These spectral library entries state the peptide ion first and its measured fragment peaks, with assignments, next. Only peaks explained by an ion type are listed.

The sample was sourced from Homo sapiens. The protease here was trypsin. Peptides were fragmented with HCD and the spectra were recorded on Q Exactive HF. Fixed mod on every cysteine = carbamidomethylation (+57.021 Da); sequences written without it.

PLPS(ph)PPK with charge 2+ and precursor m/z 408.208
129.102 <11> (y1-H2O); 147.113 <15> (y1); 183.150 <943> (a2); 211.145 <287> (b2); 244.166 <28> (y2); 265.059 <16> (int. PS(ph)); 303.139 <69> (y5(2+)); 323.208 <25> (y3-H2O)
341.219 <232> (y3); 359.219 <66> (prec-H3PO4(2+)); 377.219 <23> (b4-H3PO4); 410.240 <36> (y4-H3PO4); 474.272 <15> (b5-H3PO4); 507.294 <999> (y5-H3PO4); 508.218 <12> (y4); 605.271 <238> (y5)
620.377 <46> (y6-H3PO4); 718.355 <41> (y6)
Assignment confidence: 0.99

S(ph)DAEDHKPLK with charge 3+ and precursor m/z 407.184
110.072 <74> (imm. H); 129.103 <370> (y1-H2O); 130.087 <115> (y1-NH3); 147.113 <169> (y1); 185.056 <128> (b2-H3PO4); 256.093 <161> (b3-H3PO4); 311.706 <245> (y5(2+)); 357.250 <161> (y3)
369.220 <71> (y6(2+)); 374.525 <999> (prec-H3PO4(3+)); 424.735 <127> (y7-H2O(2+)); 433.740 <82> (y7(2+)); 460.254 <153> (y8-H2O(2+)); 469.260 <545> (y8(2+)); 485.345 <44> (y4); 488.231 <47> (b9-H3PO4(2+))
500.163 <54> (b5-H3PO4); 517.768 <69> (y9-H2O(2+)); 526.773 <147> (y9(2+)); 622.404 <43> (y5)
Assignment confidence: 0.99

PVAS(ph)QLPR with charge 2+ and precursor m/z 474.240
169.134 <770> (a2); 175.119 <201> (y1); 197.129 <285> (b2); 268.166 <65> (b3); 272.172 <161> (y2); 385.256 <57> (y3); 425.252 <254> (prec-H3PO4(2+)); 513.314 <60> (y4)
582.337 <113> (y5-H3PO4); 653.374 <999> (y6-H3PO4); 751.349 <55> (y6); 752.445 <288> (y7-H3PO4)
Assignment confidence: 0.99

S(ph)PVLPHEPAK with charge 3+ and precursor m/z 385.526
110.072 <177> (imm. H); 129.103 <252> (y1-H2O); 147.113 <305> (y1); 167.082 <267> (b2-H3PO4); 266.150 <175> (b3-H3PO4); 315.203 <501> (y3); 329.859 <680> (y9(3+)); 339.683 <999> (y6(2+))
352.866 <343> (prec-H3PO4(3+)); 396.225 <469> (y7(2+)); 444.246 <162> (y4); 678.358 <922> (y6); 791.442 <352> (y7)
Assignment confidence: 0.99

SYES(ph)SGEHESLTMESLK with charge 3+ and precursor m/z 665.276
110.072 <34> (imm. H); 129.103 <67> (y1-H2O); 130.087 <32> (y1-NH3); 136.076 <126> (imm. Y); 147.113 <70> (y1); 223.108 <999> (a2); 251.103 <175> (b2); 260.197 <38> (y2)
347.229 <36> (y3); 587.793 <35> (y10(2+)); 607.313 <26> (y5); 708.361 <51> (y6); 724.341 <62> (y13(2+)); 758.853 <121> (y14-H3PO4(2+)); 807.842 <42> (y14(2+)); 823.374 <326> (y15-H3PO4(2+))
823.875 <390> (y15-H3PO4(2+) 13C); 863.356 <41> (y15-H2O(2+)); 908.477 <49> (y8); 1037.519 <33> (y9)
Assignment confidence: 0.90
Lower-ranked matches: SYESS(ph)GEHESLTMESLK, probability 0.05